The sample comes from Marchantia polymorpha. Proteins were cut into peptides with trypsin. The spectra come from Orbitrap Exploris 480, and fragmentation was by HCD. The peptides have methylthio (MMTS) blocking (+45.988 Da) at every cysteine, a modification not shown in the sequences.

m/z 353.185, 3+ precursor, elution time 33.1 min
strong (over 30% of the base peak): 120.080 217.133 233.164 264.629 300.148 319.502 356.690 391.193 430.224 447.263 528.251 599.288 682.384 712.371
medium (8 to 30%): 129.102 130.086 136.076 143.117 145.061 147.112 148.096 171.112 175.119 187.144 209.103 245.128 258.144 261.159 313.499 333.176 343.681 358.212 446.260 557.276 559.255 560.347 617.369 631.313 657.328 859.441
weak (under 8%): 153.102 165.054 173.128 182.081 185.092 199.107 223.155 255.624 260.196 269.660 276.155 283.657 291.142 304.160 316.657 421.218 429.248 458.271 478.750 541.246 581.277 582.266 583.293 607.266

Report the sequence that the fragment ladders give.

Charge 3+ and m/z 353.185 put the neutral mass of the precursor at 1056.533 Da.

The y-ion series, read from the C-terminus, with a start of 19.018 (water plus a proton):
y1 175.119: +156.101 = R
y2 304.160: +129.041 = E
y3 391.193: +87.033 = S
y4 528.251: +137.058 = H
y5 599.288: +71.037 = A
y6 712.371: +113.083 = L/I
y7 859.441: +147.070 = F
Gap from the last y ion to MH+: 198.10 = a gap (could be P + T, in either order)

That gives [198.10]FLAHSER; these steps do not settle the rest. Mass does not tell L from I, so L stands for either.

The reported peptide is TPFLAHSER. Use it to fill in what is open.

- TP: calculated 198.100, observed 198.10
The peptide's calculated mass is 1056.535 Da.

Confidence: very high
Fragment assignments: 175.119 y1, 304.160 y2, 391.193 y3, 528.251 y4, 264.629 y4++, 599.288 y5, 300.148 y5++, 712.371 y6, 356.690 y6++, 859.441 y7, 430.224 y7++, 478.750 y8++, 319.502 y8+++, 199.107 b2, 255.624 y4-H2O++, 581.277 y5-H2O, 582.266 y5-NH3, 291.142 y5-H2O++, 421.218 y7-H2O++, 171.112 a2, 209.103 int(AH), 217.133 int(PF-CO), 233.164 int(FL-CO), 245.128 int(PF), 261.159 int(FL), 358.212 int(PFL), 429.248 int(PFLA), 120.080 F immonium